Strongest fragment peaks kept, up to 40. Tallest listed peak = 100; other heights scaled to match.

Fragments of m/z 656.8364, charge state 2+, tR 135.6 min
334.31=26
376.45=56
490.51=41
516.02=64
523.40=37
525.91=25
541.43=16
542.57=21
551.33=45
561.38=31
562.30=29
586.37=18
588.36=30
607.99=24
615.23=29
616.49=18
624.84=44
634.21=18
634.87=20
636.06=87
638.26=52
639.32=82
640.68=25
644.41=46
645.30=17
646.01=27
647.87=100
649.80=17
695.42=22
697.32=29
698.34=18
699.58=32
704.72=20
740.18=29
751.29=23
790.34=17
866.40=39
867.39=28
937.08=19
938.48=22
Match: DFALDVEM[+15.9949]K[+229.1629]
Assignment confidence: 0.99
Runners-up: none in contention
Mods: oxidation on M8 and a TMT 6/10/11-plex tag on K9
Formula: C55[13C]4H94N11[15N]O19S
Bonds covered: 6 of 8
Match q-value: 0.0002
Precursor neutral mass: 1311.658 Da
Peaks accounted for:
- 334.31: b3
- 376.45: y1
- 490.51: y6++
- 523.40: y2
- 525.91: y7++
- 647.87: parent-H2O++
- 751.29: y4
- 790.34: b7
- 866.40: y5
- 867.39: y5 M+1

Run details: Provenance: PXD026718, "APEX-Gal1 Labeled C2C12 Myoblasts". The sample comes from Mus musculus. Sample details: strain: C2C12; material: myoblast cells; treatment: APEX-galectin-1 proximity labeling; extract: streptavidin enrichment of biotinylated proteins. Proteins were subjected to digestion with trypsin. Spectra were acquired by CID fragmentation; the instrument was Orbitrap Fusion. Expect fragment mass errors of up to 0.5 m/z.